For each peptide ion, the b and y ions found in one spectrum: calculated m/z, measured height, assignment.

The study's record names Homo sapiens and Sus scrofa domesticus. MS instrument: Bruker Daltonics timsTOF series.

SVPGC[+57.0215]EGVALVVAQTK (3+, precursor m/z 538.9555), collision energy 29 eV
323.200	23	y_6++
376.219	52	y_3
447.256	100	y_4
501.213	5	b_5
546.325	40	y_5
645.393	57	y_6
666.353	24	y_13++
687.277	20	b_7
714.879	60	y_14++
758.477	21	y_7
829.514	37	y_8
857.382	28	b_9
970.466	6	b_10
985.604	26	y_10
1114.647	10	y_11
1331.699	5	y_13

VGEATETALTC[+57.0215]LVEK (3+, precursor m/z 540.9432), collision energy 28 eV
276.155	74	y_2
357.177	39	b_4
375.197	64	y_6++
375.224	39	y_3
458.225	38	b_5
488.308	33	y_4
587.267	8	b_6
648.339	56	y_5
688.315	17	b_7
749.386	87	y_6
759.352	42	b_8
761.377	6	y_14++
862.470	100	y_7
872.436	25	b_9
933.507	29	y_8
1034.555	48	y_9

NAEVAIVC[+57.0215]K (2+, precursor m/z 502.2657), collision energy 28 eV
307.143	91	y_2
315.130	83	b_3
406.212	100	y_3
519.296	89	y_4
590.333	79	y_5
689.401	85	y_6
818.444	79	y_7
889.481	66	y_8

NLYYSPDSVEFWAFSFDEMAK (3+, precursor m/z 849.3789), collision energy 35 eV
391.198	35	b_3
478.233	100	y_4
487.718	88	y_8++
593.260	40	y_5
616.276	91	y_10++
641.293	45	b_5
740.328	28	y_6
827.360	87	y_7
974.429	80	y_8
1039.473	25	b_9
1045.466	58	y_9
1168.516	31	b_10
1315.584	19	b_11
1378.614	30	y_11

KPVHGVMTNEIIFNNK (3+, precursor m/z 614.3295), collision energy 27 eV
226.155	43	b_2
261.156	34	y_2
375.199	57	y_3
375.210	59	b_7++
425.734	54	b_8++
462.282	23	b_4
482.755	50	b_9++
496.264	34	y_8++
522.267	100	y_4
547.277	57	b_10++
603.819	28	b_11++
618.372	59	b_6
635.351	74	y_5
660.361	23	b_12++
748.435	32	y_6
749.413	48	b_7
850.460	43	b_8
877.478	41	y_7
991.521	37	y_8
1093.546	37	b_10

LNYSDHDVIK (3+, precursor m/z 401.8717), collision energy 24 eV
260.197	78	y_2
359.265	14	y_3
407.209	100	y_7++
611.351	40	y_5
726.378	44	y_6
813.410	84	y_7

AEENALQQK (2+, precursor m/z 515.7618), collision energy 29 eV
201.087	50	b_2
275.171	48	y_2
330.130	41	b_3
403.230	22	y_3
444.173	58	b_4
515.210	42	b_5
516.314	46	y_4
587.351	23	y_5
701.394	100	y_6
830.437	48	y_7
959.479	61	y_8

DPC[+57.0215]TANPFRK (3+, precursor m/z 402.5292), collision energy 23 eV
274.171	44	y_4++
303.214	20	y_2
331.193	52	y_5++
373.118	37	b_3
417.235	57	y_7++
450.282	100	y_3
474.165	4	b_4
497.250	61	y_8++
545.202	19	b_5
545.777	39	y_9++
547.335	69	y_4
659.245	13	b_6
661.378	27	y_5
732.415	28	y_6
833.463	23	y_7

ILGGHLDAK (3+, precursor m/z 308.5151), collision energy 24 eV
218.150	55	y_2
333.177	57	y_3
405.727	95	y_8++
446.261	75	y_4
478.277	32	b_5
583.320	100	y_5
640.341	64	y_6
697.363	87	y_7

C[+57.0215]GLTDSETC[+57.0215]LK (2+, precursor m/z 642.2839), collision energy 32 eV
218.059	4	b_2
331.143	100	b_3
420.228	27	y_3
432.191	50	b_4
521.275	44	y_4
547.218	40	b_5
650.318	30	y_5
737.350	37	y_6
763.293	14	b_7
852.377	53	y_7
953.424	52	y_8
1024.371	32	b_9
1066.509	6	y_9
1123.530	17	y_10

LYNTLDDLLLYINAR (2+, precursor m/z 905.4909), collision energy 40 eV
277.155	61	b_2
360.199	94	y_3
391.198	69	b_3
473.283	63	y_4
492.245	84	b_4
605.329	51	b_5
636.346	81	y_5
720.356	41	b_6
749.430	75	y_6
835.383	55	b_7
862.515	41	y_7
948.467	51	b_8
975.599	100	y_8
1090.625	34	y_9
1205.652	61	y_10
1318.737	37	y_11
1337.699	36	b_11
1533.827	81	y_13

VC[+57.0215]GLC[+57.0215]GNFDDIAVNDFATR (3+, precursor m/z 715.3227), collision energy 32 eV
276.167	49	y_2
317.128	42	b_3
347.204	43	y_3
430.212	20	b_4
494.272	100	y_4
590.242	38	b_5
609.299	56	y_5
647.264	39	b_6
723.342	88	y_6
761.307	41	b_7
822.410	81	y_7
893.448	61	y_8
908.375	50	b_8
1006.532	29	y_9
1121.559	55	y_10
1138.429	26	b_10
1251.513	46	b_11
1322.550	49	b_12

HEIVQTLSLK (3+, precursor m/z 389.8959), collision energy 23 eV
260.197	7	y_2
267.109	69	b_2
347.229	47	y_3
380.193	100	b_3
460.313	34	y_4
479.261	50	b_4
561.361	96	y_5
607.320	17	b_5
689.419	33	y_6
708.367	27	b_6

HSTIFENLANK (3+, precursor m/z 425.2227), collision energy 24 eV
261.156	46	y_2
326.146	29	b_3
332.193	21	y_3
418.219	45	y_7++
439.230	41	b_4
445.277	30	y_4
559.320	18	y_5
586.298	100	b_5
688.362	43	y_6
715.341	30	b_6
829.384	29	b_7
835.431	23	y_7